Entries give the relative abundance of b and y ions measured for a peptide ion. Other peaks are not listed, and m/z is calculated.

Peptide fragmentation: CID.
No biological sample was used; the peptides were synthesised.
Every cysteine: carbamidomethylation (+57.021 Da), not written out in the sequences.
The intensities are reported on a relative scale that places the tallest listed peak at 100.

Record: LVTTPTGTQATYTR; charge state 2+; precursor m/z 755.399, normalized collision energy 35
276.167 ... 3.00 y2 / 314.207 ... 2.00 b3 / 415.255 ... 5.00 b4 / 439.230 ... 6.00 y3 / 540.278 ... 6.00 y4 / 548.275 ... 50.98 y10^2+ / 598.799 ... 18.01 y11^2+ / 611.315 ... 6.00 y5
613.356 ... 2.00 b6 / 649.323 ... 30.00 y12^2+ / 698.857 ... 2.00 y13^2+ / 739.373 ... 6.00 y6 / 840.421 ... 4.00 y7 / 897.442 ... 8.00 y8 / 899.483 ... 3.00 b9 / 970.520 ... 2.00 b10
998.490 ... 3.00 y9 / 1071.568 ... 3.00 b11 / 1095.543 ... 100.00 y10 / 1196.591 ... 9.00 y11 / 1234.631 ... 3.00 b12 / 1297.638 ... 12.00 y12

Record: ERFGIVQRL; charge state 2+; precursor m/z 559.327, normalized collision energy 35
286.151 ... 7.00 b2 / 288.203 ... 2.00 y2 / 416.262 ... 7.00 y3 / 433.219 ... 1.00 b3 / 493.780 ... 42.99 b8^2+ / 494.806 ... 100.00 y8^2+ / 515.330 ... 14.00 y4 / 603.325 ... 7.00 b5
628.414 ... 3.00 y5 / 685.436 ... 12.00 y6 / 702.393 ... 11.00 b6 / 830.452 ... 8.00 b7 / 832.504 ... 21.00 y7

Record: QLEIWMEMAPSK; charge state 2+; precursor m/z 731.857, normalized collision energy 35
234.145 ... 3.00 y2 / 242.150 ... 7.00 b2 / 331.198 ... 54.00 y3 / 331.663 ... 4.00 y6^2+ / 371.193 ... 14.00 b3 / 397.183 ... 4.00 y7^2+ / 402.235 ... 30.00 y4 / 484.277 ... 7.00 b4
490.222 ... 1.00 y8^2+ / 533.275 ... 16.00 y5 / 546.764 ... 8.00 y9^2+ / 611.286 ... 9.00 y10^2+ / 662.318 ... 33.01 y6 / 667.828 ... 16.00 y11^2+ / 670.356 ... 7.00 b5 / 793.358 ... 54.98 y7
801.396 ... 9.00 b6 / 930.439 ... 6.00 b7 / 979.438 ... 100.00 y8 / 1061.479 ... 22.00 b8 / 1092.522 ... 24.00 y9 / 1132.517 ... 45.00 b9 / 1221.564 ... 31.01 y10 / 1229.569 ... 1.00 b10
1316.601 ... 5.00 b11 / 1334.648 ... 4.00 y11

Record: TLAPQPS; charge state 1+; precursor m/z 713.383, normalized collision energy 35
203.103 ... 2.00 y2 / 428.214 ... 100.00 y4 / 499.251 ... 22.00 y5 / 511.287 ... 32.01 b5 / 608.340 ... 3.00 b6

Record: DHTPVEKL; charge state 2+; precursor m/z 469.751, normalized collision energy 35
226.100 ... 4.00 b4^2+ / 253.093 ... 68.02 b2 / 260.197 ... 15.00 y2 / 293.184 ... 3.00 y5^2+ / 340.156 ... 2.00 b6^2+ / 343.708 ... 3.00 y6^2+ / 354.141 ... 47.00 b3 / 389.239 ... 11.00 y3
404.203 ... 36.01 b7^2+ / 412.237 ... 29.00 y7^2+ / 451.194 ... 100.00 b4 / 488.308 ... 4.00 y4 / 550.262 ... 12.00 b5 / 585.361 ... 64.01 y5 / 679.305 ... 37.01 b6 / 686.408 ... 56.01 y6
807.400 ... 12.00 b7 / 823.467 ... 1.00 y7

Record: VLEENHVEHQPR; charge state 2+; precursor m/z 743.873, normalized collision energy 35
213.160 ... 1.00 b2 / 272.172 ... 35.01 y2 / 342.202 ... 3.00 b3 / 383.204 ... 5.00 y6^2+ / 400.230 ... 28.00 y3 / 451.733 ... 9.00 y7^2+ / 471.245 ... 3.00 b4 / 508.755 ... 31.01 y8^2+
537.289 ... 79.00 y4 / 573.276 ... 32.01 y9^2+ / 585.288 ... 4.00 b5 / 608.291 ... 2.00 b10^2+ / 637.797 ... 52.00 y10^2+ / 666.332 ... 100.00 y5 / 694.339 ... 48.00 y11^2+ / 722.347 ... 40.99 b6
765.400 ... 64.01 y6 / 821.415 ... 47.00 b7 / 902.459 ... 46.00 y7 / 950.458 ... 42.99 b8 / 1016.502 ... 31.01 y8 / 1087.517 ... 31.01 b9 / 1145.545 ... 11.00 y9 / 1215.575 ... 41.99 b10
1274.587 ... 11.00 y10 / 1312.628 ... 2.00 b11

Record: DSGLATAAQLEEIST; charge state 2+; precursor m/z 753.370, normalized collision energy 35
373.172 ... 13.33 b4 / 444.209 ... 33.33 b5 / 449.224 ... 13.33 y4 / 545.257 ... 26.67 b6 / 578.267 ... 33.33 y5 / 616.294 ... 40.00 b7 / 687.331 ... 53.33 b8 / 691.351 ... 40.00 y6
815.389 ... 33.33 b9 / 819.409 ... 26.67 y7 / 890.447 ... 33.33 y8 / 928.473 ... 46.67 b10 / 961.484 ... 26.67 y9 / 1057.516 ... 46.67 b11 / 1062.531 ... 20.00 y10 / 1133.568 ... 13.33 y11
1186.559 ... 40.00 b12 / 1299.643 ... 100.00 b13

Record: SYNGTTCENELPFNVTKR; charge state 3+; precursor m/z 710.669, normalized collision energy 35
251.103 ... 6.00 b2 / 365.146 ... 1.00 b3 / 404.262 ... 1.00 y3 / 422.167 ... 1.00 b4 / 431.251 ... 7.00 y7^2+ / 487.793 ... 3.00 y8^2+ / 609.336 ... 3.00 y10^2+ / 624.262 ... 1.00 b6
673.857 ... 6.00 y11^2+ / 753.872 ... 15.00 y12^2+ / 804.396 ... 31.01 y13^2+ / 854.920 ... 15.00 y14^2+ / 861.494 ... 5.00 y7 / 883.431 ... 49.00 y15^2+ / 940.452 ... 100.00 y16^2+ / 1027.379 ... 4.00 b9

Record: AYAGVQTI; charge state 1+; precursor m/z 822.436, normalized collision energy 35
306.145 ... 2.00 b3 / 361.208 ... 30.00 y3 / 363.166 ... 9.00 b4 / 460.277 ... 2.00 y4 / 462.235 ... 50.98 b5 / 517.298 ... 13.00 y5 / 588.335 ... 56.98 y6 / 590.293 ... 89.01 b6
691.341 ... 100.00 b7 / 751.398 ... 1.00 y7

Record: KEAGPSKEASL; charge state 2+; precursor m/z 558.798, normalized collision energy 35
219.134 ... 24.00 y2 / 242.132 ... 2.00 b5^2+ / 258.145 ... 15.00 b2 / 290.171 ... 3.00 y3 / 329.182 ... 18.01 b3 / 366.200 ... 4.00 y7^2+ / 386.203 ... 14.00 b4 / 394.711 ... 2.00 y8^2+
414.217 ... 9.00 b8^2+ / 419.214 ... 3.00 y4 / 430.230 ... 2.00 y9^2+ / 449.735 ... 33.01 b9^2+ / 483.256 ... 4.00 b5 / 493.251 ... 66.99 b10^2+ / 494.751 ... 3.00 y10^2+ / 547.309 ... 11.00 y5
570.288 ... 23.00 b6 / 634.341 ... 3.00 y6 / 698.383 ... 29.00 b7 / 731.393 ... 32.01 y7 / 788.415 ... 39.99 y8 / 827.426 ... 17.00 b8 / 859.452 ... 100.00 y9 / 898.463 ... 36.01 b9
985.495 ... 2.00 b10 / 988.495 ... 64.99 y10